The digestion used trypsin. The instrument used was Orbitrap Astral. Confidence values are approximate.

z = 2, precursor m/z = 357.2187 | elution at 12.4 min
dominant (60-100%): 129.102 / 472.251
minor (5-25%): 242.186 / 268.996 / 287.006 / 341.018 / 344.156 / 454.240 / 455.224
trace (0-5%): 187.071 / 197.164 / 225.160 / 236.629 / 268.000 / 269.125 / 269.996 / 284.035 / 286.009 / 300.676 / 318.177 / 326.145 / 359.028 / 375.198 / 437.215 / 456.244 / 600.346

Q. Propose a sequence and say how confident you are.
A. IKPGNGK
Certainty: near certain, 98%
Alternative assignments: none close

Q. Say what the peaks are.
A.
* 129.10 = y1-H2O
* 225.16 = b2-NH3
* 236.63 = y5++
* 242.19 = b2
* 269.13 = internal PGN
* 300.68 = y6++
* 318.18 = y3
* 326.15 = internal PGNG
* 375.20 = y4
* 455.22 = y5-NH3
* 472.25 = y5
* 600.35 = y6

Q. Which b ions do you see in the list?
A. b2.